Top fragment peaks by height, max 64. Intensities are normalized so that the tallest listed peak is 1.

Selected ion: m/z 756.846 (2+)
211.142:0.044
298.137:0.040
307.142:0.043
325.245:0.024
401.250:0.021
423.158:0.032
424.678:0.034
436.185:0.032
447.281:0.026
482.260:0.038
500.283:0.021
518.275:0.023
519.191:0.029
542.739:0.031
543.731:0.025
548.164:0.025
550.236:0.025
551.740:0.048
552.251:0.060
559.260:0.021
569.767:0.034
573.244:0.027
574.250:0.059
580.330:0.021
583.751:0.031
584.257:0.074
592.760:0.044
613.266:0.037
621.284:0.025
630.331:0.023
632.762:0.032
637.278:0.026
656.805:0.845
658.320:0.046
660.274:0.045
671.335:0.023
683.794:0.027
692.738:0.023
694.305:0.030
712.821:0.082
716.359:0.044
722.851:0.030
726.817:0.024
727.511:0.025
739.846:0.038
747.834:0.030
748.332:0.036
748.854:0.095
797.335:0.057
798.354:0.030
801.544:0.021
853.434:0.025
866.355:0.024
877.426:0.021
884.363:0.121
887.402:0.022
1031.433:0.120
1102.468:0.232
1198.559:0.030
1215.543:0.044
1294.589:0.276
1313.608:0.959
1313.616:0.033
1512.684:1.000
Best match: AEPLAFSHSHEC[Carbamidomethyl]K
Certainty: 99%
Also possible: -
PTMs: carbamidomethylation on C12 | Monoisotopic mass: 1511.6827 Da | Explained intensity: 59% | Bond coverage: 11 of 12 | Precursor neutral mass: 1511.677 Da | Residues the ladder does not order: A1-E2
Identified fragments: 1512.684 is p, 656.805 is y11++, 1294.589 is y11-H2O, 1102.468 is y9, 884.363 is y7, 1031.433 is y8, 712.821 is y12-NH3++, 797.335 is y6, 551.740 is y9++, 660.274 is y5, 211.142 is int PL, 716.359 is b7, 1215.543 is y10, 307.142 is y2, 298.137 is b3, 482.260 is b5, 748.332 is p-NH3++, 436.185 is y3, 542.739 is y9-H2O++, 747.834 is p-H2O++, 573.244 is y4, 683.794 is b12++, 866.355 is y7-H2O

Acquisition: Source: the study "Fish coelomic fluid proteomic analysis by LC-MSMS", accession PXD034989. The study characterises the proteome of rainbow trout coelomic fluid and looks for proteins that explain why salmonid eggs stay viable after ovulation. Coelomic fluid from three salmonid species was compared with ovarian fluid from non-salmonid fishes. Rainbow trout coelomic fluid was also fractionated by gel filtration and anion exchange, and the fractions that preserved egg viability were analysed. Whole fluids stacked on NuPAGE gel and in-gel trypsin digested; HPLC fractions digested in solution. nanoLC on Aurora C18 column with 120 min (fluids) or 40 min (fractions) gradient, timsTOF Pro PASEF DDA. Protein digestion was performed with trypsin. Mass spectrometer used: timsTOF Pro.